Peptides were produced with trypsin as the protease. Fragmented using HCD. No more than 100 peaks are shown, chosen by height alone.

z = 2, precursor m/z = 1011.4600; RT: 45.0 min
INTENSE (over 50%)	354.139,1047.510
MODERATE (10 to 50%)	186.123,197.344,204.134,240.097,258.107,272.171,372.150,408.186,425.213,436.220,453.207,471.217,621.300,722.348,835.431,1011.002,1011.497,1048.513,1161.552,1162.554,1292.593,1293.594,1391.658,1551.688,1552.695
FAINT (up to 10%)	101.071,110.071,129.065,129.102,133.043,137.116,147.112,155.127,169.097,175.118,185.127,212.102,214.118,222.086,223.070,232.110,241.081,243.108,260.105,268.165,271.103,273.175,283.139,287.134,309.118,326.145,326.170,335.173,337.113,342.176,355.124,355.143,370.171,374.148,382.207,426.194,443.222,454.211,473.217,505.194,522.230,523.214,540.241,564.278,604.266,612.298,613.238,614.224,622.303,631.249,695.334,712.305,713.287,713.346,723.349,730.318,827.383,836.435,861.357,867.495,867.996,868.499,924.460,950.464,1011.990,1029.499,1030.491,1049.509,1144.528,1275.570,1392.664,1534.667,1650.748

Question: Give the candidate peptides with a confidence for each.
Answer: EQNVC[+57.0215]VMNPDLTGQTMGK (highly likely)

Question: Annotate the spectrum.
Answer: 1047.51 y10, 354.14 b3-H2O, 1292.59 y12, 1161.55 y11, 453.21 b4-H2O, 621.30 y6, 1048.51 y10 M+1, 240.10 b2-H2O, 722.35 y7, 1551.69 y14, 372.15 b3, 835.43 y8, 258.11 b2, 1293.59 y12 M+1, 436.22 y4, 1391.66 y13, 1552.70 y14 M+1, 471.22 b4, 186.12 y2-H2O, 1162.55 y11 M+1, 204.13 y2, 1029.50 y10-H2O, 260.11 internal-VC[+57.0215], 374.15 internal-NVC[+57.0215], 1392.66 y13 M+1, 232.11 internal-VC[+57.0215]-CO, 335.17 y3, 631.25 b5, 622.30 y6 M+1, 730.32 b6, 613.24 b5-H2O, 342.18 internal-QNV, 1144.53 y11-NH3, 129.10 y1-H2O, 473.22 internal-NVC[+57.0215]V, 443.22 a4, 723.35 y7 M+1, 950.46 y9, 241.08 b2-NH3, 612.30 internal-PDLTGQ, 836.44 y8 M+1, 212.10 internal-NP, 214.12 internal-NV, 147.11 y1, 355.12 b3-NH3, 614.22 b5-NH3, 133.04 immonium C(cam), 564.28 y5, 861.36 b7, 1650.75 y15, 243.11 internal-QN, 713.29 b6-NH3, 326.17 internal-PDL, 712.31 b6-H2O, 1534.67 y14-NH3, 101.07 immonium Q, 1275.57 y12-NH3, 1049.51 y10 M+2, 454.21 b4-H2O M+1, 355.14 b3-H2O M+1, 287.13 internal-TGQ